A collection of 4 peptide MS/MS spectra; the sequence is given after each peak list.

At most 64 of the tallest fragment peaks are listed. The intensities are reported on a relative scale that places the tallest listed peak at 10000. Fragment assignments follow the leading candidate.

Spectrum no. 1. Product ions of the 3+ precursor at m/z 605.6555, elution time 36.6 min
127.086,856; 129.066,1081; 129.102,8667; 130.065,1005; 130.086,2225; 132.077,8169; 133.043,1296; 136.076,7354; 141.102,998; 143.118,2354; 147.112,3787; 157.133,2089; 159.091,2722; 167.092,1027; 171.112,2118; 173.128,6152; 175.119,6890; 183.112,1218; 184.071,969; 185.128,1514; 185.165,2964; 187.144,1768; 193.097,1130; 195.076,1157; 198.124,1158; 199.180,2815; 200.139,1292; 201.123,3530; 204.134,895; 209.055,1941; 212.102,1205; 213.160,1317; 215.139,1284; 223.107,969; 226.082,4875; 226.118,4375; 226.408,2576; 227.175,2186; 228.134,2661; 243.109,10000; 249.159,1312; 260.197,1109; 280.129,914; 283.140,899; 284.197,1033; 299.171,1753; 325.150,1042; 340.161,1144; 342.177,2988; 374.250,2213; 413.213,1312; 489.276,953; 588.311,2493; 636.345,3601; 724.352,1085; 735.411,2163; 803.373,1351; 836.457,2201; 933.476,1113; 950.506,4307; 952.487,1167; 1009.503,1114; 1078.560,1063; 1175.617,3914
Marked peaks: 175.119 is y1 | 374.250 is y3 | 489.276 is y4 | 636.345 is y5 | 735.411 is y6 | 836.457 is y7 | 950.506 is y8 | 1078.560 is y9 | 1175.617 is y10 | 588.311 is y10^2+ | 243.109 is b2 | 342.177 is b3 | 413.213 is b4 | 933.476 is y8-NH3 | 226.082 is b2-NH3 | 325.150 is b3-NH3 | 284.197 is internal-VAL | 299.171 is internal-QVA | 340.161 is internal-NPQ
Possible sequences: {"NQVALNPQNTVFDAKR": "99%"}
PTMs: none; Matched intensity: 36%

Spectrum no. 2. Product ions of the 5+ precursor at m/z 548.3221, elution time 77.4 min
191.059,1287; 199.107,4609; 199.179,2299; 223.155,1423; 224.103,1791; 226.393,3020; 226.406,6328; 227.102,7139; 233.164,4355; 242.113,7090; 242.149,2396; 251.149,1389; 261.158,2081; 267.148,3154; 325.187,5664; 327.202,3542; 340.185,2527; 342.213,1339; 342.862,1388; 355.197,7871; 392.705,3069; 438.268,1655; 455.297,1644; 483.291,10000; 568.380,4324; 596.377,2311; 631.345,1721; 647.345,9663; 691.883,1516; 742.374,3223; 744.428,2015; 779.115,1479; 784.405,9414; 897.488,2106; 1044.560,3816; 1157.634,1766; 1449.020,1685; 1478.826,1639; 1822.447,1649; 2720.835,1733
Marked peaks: 647.345 is y6 | 784.405 is y7 | 392.705 is y7^2+ | 897.488 is y8 | 1044.560 is y9 | 1157.634 is y10 | 483.291 is b5 | 242.149 is b5^2+ | 596.377 is b6 | 342.213 is y3-NH3 | 455.297 is a5 | 568.380 is a6 | 224.103 is internal-PSG-H2O | 242.113 is internal-PSG | 340.185 is internal-LPE | 355.197 is internal-IPSG | 631.345 is internal-PELKY | 744.428 is internal-PELKYL
Possible sequences: {"KIPSGLPELKYLQIIFLHSNSIAR": "90%"}
PTMs: none; Matched intensity: 55%

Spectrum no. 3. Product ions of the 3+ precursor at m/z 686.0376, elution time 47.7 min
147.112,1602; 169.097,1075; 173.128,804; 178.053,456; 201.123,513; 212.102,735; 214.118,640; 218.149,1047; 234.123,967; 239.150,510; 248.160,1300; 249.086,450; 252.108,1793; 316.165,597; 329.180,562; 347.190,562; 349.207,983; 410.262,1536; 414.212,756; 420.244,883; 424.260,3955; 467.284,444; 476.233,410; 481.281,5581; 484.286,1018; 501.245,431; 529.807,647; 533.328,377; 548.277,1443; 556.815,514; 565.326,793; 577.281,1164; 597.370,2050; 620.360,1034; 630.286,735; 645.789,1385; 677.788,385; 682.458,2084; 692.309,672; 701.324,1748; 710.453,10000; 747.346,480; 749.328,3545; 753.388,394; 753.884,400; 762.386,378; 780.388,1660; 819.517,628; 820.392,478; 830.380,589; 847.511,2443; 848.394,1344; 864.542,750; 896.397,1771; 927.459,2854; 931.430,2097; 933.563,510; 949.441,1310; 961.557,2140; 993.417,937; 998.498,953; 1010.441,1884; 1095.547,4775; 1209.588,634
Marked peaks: 147.112 is y1 | 248.160 is y2 | 349.207 is y3 | 420.244 is y4 | 533.328 is y5 | 620.360 is y6 | 780.388 is y7 | 927.459 is y8 | 998.498 is y9 | 1095.547 is y10 | 548.277 is y10^2+ | 1209.588 is y11 | 484.286 is b4 | 597.370 is b5 | 710.453 is b6 | 847.511 is b7 | 424.260 is b7^2+ | 961.557 is b8 | 481.281 is b8^2+ | 529.807 is b9^2+ | 565.326 is b10^2+ | 762.386 is b13^2+ | 239.150 is b2-NH3 | 556.815 is b10-NH3^2+ | 753.388 is b13-H2O^2+ | 753.884 is b13-NH3^2+ | 682.458 is a6 | 819.517 is a7 | 933.563 is a8 | 169.097 is internal-PA | 173.128 is internal-SL-CO | 201.123 is internal-SL | 212.102 is internal-NP | 252.108 is internal-HN | 316.165 is internal-PAF
Possible sequences: {"VRVELLHNPAFC(+57.02)SLATTK": "99%"}
PTMs: carbamidomethylation on C12; Matched intensity: 66%
Probable co-eluting peptide: LYHSEAFTVNFGDTEEAK (3+), giving 218.149 is y2 | 347.190 is y3 | 414.212 is b3 | 476.233 is y4 | 501.245 is b4 | 577.281 is y5 | 630.286 is b5 | 692.309 is y6 | 701.324 is b6 | 749.328 is y7 | 848.394 is b7 | 896.397 is y8 | 949.441 is b8 | 1010.441 is y9

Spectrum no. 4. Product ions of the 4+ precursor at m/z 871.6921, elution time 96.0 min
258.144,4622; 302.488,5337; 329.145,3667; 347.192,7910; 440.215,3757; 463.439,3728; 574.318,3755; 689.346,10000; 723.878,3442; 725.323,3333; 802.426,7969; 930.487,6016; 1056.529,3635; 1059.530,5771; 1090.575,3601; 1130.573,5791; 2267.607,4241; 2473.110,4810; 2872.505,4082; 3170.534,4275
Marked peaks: 347.192 is y3 | 574.318 is y5 | 689.346 is y6 | 802.426 is y7 | 930.487 is y8 | 1059.530 is y9 | 1130.573 is y10 | 1056.529 is b17^2+ | 258.144 is y2-H2O | 329.145 is internal-AEQ
Possible sequences: {"GFM(+15.99)YDRPLRLNLLDLDYELAEQLDNIAEK": "90%"}
PTMs: oxidation on M3; Matched intensity: 59%

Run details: Sample source (organism): Homo sapiens. Tendon biopsies from patients with acute Achilles tendon rupture taken during surgical repair were profiled by label-free proteomics to find proteins prognostic of good versus poor 1-year patient-reported and functional outcome. The candidate eEF2 was then studied by gene silencing in fibroblasts. The protease used was trypsin. These are HCD spectra.